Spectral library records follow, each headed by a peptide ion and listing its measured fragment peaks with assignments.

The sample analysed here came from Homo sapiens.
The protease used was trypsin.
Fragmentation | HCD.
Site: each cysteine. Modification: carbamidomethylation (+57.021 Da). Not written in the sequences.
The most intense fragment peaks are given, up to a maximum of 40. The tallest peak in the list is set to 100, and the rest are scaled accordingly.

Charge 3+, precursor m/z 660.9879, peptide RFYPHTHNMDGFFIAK
110.071 70 immonium H
120.080 100 immonium F
129.102 54 y1-H2O
130.086 37 y1-NH3
136.075 17 immonium Y
147.112 55 y1
200.139 13 y2-H2O
218.149 60 y2
233.164 19 internal FI-CO
261.159 10 internal FI
331.233 10 y3
447.228 14
467.238 35 b3
527.252 22 b8(2+)
564.290 10 b4
592.772 15 b9(2+)
650.285 27 b10(2+)
654.983 10 precursor-H2O(3+)
655.317 14 precursor-NH3(3+)
669.790 11 b11-H2O(2+)
673.354 17 a5
678.796 66 b11(2+)
682.388 10 y6
701.349 35 b5
719.364 10
729.327 13
729.824 15
738.332 81
743.325 11 b12-H2O(2+)
743.823 13 b12-NH3(2+)
752.329 73 b12(2+)
758.370 21
774.402 10 a6
784.385 15 b6-H2O
802.395 21 b6
811.866 27
817.358 12
825.863 38 b13(2+)
939.453 10 b7
1042.498 20 y9
Posterior probability: 0.99

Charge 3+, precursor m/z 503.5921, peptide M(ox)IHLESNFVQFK
120.081 71 immonium F
134.994 14
136.076 20
147.113 18 y1
288.661 16
294.182 28 y2
310.178 12
320.661 12 b5(2+)
334.693 19 y5(2+)
384.720 10
398.188 10 b3
404.232 29 y3-H2O
405.214 33 y3-NH3
422.241 60 y3
435.217 16
470.579 17
472.222 15
476.584 57
482.259 13 precursor-CH4SO(3+)
489.758 16
494.248 10
494.743 18
497.918 21 precursor-NH3(3+)
511.272 11 b4
521.311 100 y4
521.756 20
522.322 20
572.310 18
640.314 26 b5
668.379 56 y5
685.396 11
709.335 13 b6-H2O
727.347 20 b6
782.420 11 y6
823.377 18 b7-H2O
824.369 10 b7-NH3
841.390 59 b7
852.429 14 y7-NH3
854.415 11
988.460 21 b8
Posterior probability: 0.99